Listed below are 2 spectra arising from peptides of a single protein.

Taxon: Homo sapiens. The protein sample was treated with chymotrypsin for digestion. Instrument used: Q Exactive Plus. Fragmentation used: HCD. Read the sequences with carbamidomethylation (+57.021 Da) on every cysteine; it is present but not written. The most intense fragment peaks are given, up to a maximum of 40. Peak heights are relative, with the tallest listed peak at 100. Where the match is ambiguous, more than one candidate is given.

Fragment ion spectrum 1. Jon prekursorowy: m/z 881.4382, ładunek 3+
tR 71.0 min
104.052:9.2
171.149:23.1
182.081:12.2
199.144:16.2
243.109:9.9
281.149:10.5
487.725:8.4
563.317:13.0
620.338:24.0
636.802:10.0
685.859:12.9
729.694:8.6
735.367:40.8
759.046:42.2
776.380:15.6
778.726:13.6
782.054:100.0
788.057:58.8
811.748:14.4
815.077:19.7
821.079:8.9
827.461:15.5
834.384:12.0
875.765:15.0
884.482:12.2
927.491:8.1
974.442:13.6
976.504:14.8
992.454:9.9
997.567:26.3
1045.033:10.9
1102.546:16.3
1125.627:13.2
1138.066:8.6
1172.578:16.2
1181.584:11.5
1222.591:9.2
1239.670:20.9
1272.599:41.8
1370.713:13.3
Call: VVTERIEGIQNMPNVRDHDASVY (99%)
Fragment assignments: 104.052 imm(M) | 171.149 a2 | 182.081 y1 | 199.144 b2 | 243.109 int. QN | 281.149 y2 | 563.317 b10++ | 620.338 b11++ | 636.802 y11++ | 685.859 b12++ | 827.461 b7 | 875.765 prec-NH3+++ | 884.482 b8 | 976.504 b17++ | 997.567 b9 | 1045.033 b18++ | 1102.546 b19++ | 1125.627 b10 | 1138.066 b20++ | 1172.578 b21-H2O++ | 1181.584 b21++ | 1222.591 y21++ | 1239.670 b11 | 1272.599 y11 | 1370.713 b12

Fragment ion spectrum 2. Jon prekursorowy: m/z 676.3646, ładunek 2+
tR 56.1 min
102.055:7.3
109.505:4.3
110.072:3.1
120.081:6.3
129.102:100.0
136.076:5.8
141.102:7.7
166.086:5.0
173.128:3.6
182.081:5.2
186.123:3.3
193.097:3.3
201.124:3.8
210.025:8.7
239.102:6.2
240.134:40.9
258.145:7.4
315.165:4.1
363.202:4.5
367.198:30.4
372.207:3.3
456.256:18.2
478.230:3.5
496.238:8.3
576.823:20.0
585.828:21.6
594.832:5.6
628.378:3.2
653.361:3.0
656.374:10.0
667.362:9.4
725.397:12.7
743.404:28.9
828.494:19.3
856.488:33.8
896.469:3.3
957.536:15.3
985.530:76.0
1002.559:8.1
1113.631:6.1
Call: RAIDSLSIEKGY (99%)
Fragment assignments: 102.055 imm(E) | 136.076 imm(Y) | 173.128 int. SL-CO | 182.081 y1 | 186.123 int. KG | 201.124 int. SL | 239.102 y2 | 240.134 int. EK-H2O | 258.145 int. EK | 315.165 int. EKG | 363.202 b7-H2O++ | 367.198 y3 | 372.207 b7++ | 456.256 b4 | 478.230 y4-H2O | 496.238 y4 | 576.823 b11-H2O++ | 585.828 b11++ | 628.378 a6 | 656.374 b6 | 667.362 prec-H2O++ | 725.397 b7-H2O | 743.404 b7 | 828.494 a8 | 856.488 b8 | 896.469 y8 | 957.536 a9 | 985.530 b9 | 1113.631 b10

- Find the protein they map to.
  Sarcosine dehydrogenase, mitochondrial (SARDH, Q9UL12).

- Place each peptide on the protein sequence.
  VVTERIEGIQNMPNVRDHDASVY (296-318), RAIDSLSIEKGY (766-777).

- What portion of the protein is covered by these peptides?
  4% of the protein: 35 of 918 residues.